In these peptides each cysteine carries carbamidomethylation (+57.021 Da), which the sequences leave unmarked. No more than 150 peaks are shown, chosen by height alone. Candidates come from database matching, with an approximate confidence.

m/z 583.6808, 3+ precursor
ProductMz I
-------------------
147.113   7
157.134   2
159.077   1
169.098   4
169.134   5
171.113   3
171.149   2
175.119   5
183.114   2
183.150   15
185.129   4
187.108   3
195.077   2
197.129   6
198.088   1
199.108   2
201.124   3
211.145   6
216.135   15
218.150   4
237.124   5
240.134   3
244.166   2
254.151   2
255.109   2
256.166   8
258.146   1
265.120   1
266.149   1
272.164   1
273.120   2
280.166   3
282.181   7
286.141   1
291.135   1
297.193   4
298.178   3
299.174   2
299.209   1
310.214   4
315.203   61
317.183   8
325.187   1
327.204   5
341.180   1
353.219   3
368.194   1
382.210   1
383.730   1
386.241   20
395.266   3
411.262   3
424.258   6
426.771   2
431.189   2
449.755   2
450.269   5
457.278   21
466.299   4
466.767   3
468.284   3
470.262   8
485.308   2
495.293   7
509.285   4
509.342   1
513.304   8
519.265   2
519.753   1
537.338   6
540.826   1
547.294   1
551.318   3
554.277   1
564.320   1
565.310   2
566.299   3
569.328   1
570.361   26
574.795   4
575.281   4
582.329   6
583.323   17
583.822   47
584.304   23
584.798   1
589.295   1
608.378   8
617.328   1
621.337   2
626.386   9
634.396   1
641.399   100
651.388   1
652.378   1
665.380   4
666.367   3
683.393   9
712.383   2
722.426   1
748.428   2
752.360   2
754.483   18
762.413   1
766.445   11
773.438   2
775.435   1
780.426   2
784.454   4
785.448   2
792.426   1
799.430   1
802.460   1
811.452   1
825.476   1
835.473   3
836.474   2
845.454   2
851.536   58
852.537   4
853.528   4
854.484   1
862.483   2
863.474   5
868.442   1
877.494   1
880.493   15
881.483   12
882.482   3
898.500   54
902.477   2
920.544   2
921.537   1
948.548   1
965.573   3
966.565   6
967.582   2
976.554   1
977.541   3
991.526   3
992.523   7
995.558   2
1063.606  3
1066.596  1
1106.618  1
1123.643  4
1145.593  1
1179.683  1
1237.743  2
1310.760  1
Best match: SKTPVLGTNPIALAAPAK
Certainty: secure, 99%
Mods: none; Theoretical neutral mass: 1748.0196 Da; Intensity explained: 67%; Protein match: Malate dehydrogenase (g.23221, A0A1B6G8U9); Residues: 150-167; Neutral mass: 1748.021 Da
Matched peaks: y1 at 147.113, y2 at 218.150, y3 at 315.203, y4 at 386.241, y5 at 457.278, y6 at 570.361, y7 at 641.399, y8 at 754.483, y9 at 851.536, y10 at 965.573, y12 at 1123.643, b2 at 216.135, b3 at 317.183, b5 at 513.304, b6 at 626.386, b8 at 784.454, b9 at 898.500, b9²⁺ at 449.755, b10 at 995.558, b12 at 1179.683, b16²⁺ at 766.445, y2-NH3 at 201.124, y3-H2O at 297.193, y3-NH3 at 298.178, y10-NH3 at 948.548, y12-NH3 at 1106.618, b2-NH3 at 199.108, b3-H2O at 299.174, b5-H2O at 495.293, b6-H2O at 608.378, b8-H2O²⁺ at 383.730, b9-H2O at 880.493, b10-H2O at 977.541, a5 at 485.308, internal IA-CO at 157.134, internal GT at 159.077, internal AP at 169.098, internal PV-CO at 169.134, internal LG at 171.113, internal PI-CO at 183.150, internal IA at 185.129, internal PV at 197.129, internal PI at 211.145, internal AAP at 240.134, internal GTN-H2O at 255.109, internal ALA at 256.166, internal GTN at 273.120, internal PIA at 282.181, internal PVL at 310.214, internal NPI at 325.187, internal KTP at 327.204, internal LAAP at 353.219, internal PIAL at 395.266, internal TPVL at 411.262, internal PVLGT at 468.284, internal PIALAA at 537.338, internal PVLGTN at 582.329, y9 M+1 at 852.537

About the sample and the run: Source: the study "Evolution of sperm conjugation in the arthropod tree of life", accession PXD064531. Experimental condition: organism: Cuerna striata; material: spermatostyles (pooled from several males); extract: SDS-PAGE gel slice, in-gel tryptic digest; fraction: gel slice 4. The digest was prepared with trypsin. The peptides were measured on Orbitrap Fusion Lumos.